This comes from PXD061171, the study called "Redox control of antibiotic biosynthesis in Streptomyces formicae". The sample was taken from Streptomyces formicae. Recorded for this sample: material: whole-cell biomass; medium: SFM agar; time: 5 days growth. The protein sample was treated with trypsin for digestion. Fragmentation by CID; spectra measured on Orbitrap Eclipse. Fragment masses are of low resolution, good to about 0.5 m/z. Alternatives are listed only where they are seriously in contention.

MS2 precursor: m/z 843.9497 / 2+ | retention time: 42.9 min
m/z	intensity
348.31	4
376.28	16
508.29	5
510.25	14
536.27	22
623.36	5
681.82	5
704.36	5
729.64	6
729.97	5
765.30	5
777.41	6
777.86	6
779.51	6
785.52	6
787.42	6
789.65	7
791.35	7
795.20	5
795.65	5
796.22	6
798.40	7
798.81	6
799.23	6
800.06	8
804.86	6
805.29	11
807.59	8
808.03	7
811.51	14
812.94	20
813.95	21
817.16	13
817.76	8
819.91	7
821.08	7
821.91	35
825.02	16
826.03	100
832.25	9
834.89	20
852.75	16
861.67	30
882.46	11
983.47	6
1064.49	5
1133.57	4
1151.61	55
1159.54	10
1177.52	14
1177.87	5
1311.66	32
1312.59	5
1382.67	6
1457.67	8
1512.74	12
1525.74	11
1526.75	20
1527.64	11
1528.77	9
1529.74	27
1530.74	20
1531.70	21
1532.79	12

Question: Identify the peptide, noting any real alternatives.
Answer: (+304.21)-AC(+57.02)PATGTTLPTHR 99%

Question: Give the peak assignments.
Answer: 1151.61 is y11, 1311.66 is y12, 536.27 is b2, 834.89 is p-H2O^2, 376.28 is b1, 510.25 is y4, 1177.52 is b9, 1512.74 is b12, 882.46 is y8, 805.29 is b5, 1159.54 is b9-H2O, 787.42 is b5-H2O, 983.47 is y9, 777.41 is a5, 1312.59 is y12 13C, 623.36 is y5, 1064.49 is b8, 508.29 is a2, 704.36 is b4, 1133.57 is y11-H2O, 348.31 is a1

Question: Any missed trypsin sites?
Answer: No.

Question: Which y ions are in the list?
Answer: y4, y5, y8, y9, y11 and y12.

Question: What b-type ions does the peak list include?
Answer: b1, b2, b4, b5, b8, b9 and b12.